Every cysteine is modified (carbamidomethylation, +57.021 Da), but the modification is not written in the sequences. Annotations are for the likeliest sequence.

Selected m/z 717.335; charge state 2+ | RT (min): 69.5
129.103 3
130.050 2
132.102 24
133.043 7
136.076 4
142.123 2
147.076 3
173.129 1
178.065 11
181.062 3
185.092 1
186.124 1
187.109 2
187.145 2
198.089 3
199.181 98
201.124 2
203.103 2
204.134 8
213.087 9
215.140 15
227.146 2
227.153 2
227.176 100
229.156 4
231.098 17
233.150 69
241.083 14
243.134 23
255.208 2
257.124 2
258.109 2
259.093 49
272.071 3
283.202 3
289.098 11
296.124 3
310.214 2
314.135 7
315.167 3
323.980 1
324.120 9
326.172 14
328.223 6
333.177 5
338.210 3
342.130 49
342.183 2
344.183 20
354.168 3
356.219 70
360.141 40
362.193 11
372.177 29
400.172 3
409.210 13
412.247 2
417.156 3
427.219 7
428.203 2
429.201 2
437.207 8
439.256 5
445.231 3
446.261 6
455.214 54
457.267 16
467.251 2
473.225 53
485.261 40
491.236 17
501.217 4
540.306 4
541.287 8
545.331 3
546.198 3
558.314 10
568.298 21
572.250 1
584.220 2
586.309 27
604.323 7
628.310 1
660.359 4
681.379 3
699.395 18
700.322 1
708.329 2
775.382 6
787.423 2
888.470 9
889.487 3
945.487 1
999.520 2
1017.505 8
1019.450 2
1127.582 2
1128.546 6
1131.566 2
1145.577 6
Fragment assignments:
- y2 +GK, 204.134
- y3 +E, 333.177
- y4 +L, 446.261
- y5 +V, 545.331
- y6 +D, 660.359
- y7 +D, 775.382
- y8 +I, 888.470
- y9 +E, 1017.505
- y10 +Q, 1145.577
- b2 +CQ, 289.098
- b3 +Q, 417.156
- b4 +E, 546.198
- y1-18, 129.103
- y2-18, 186.124
- y2-17, 187.109
- y3-18, 315.167
- y10-17, 1128.546
- y11-18^2, 628.310
- b2-17, 272.071
- a1, 133.043
- precursor-18^2, 708.329
Peptide: CQQEIDDVLEGK
Estimated confidence: 90%
PTMs: only the fixed ones
Intensity explained: 9%
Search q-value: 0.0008
Precursor neutral mass: 1432.655 Da

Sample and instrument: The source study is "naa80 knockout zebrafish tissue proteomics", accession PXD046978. The biological source of the sample is Danio rerio. Sample details: material: gut; genotype: wild type. For digestion, trypsin was used. Fragmentation by HCD; spectra measured on Orbitrap Exploris 480.